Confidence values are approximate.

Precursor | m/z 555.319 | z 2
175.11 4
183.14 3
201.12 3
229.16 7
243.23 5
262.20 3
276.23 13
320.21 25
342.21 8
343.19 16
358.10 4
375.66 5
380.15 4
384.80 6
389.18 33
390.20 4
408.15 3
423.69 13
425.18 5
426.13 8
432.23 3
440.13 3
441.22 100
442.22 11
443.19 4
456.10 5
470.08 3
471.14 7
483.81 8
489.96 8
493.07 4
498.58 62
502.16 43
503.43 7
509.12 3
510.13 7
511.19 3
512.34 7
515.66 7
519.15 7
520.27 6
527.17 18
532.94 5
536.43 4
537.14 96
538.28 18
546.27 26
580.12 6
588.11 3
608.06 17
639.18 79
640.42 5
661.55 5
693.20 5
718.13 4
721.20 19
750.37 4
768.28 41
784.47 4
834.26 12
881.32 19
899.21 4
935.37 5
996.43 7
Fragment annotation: 175.11 is y1; 276.23 is y2; 389.18 is y3; 502.16 is y4; 639.18 is y5; 320.21 is y5²⁺; 768.28 is y6; 881.32 is y7; 441.22 is y7²⁺; 996.43 is y8; 498.58 is y8²⁺; 342.21 is b3; 471.14 is b4; 608.06 is b5; 721.20 is b6; 834.26 is b7; 935.37 is b8; 750.37 is y6-H2O; 546.27 is p-H2O²⁺; 390.20 is y3 13C
Peptide: LDLEHLLTR
Assignment confidence: 0.99
Mods: none
Elemental formula: C49H84N14O15
Calculated monoisotopic mass: 1108.6241 Da
Matched intensity: 60%
Bonds covered: 8 of 8
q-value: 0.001
Measured neutral mass: 1108.623 Da
Peptide ends: one end was not made by the enzyme
Residues the ladder does not order: none

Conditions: The sample was digested using trypsin. Instrument: Orbitrap Fusion Lumos (fragmentation by CID). Fragment m/z values are accurate only to about 0.5.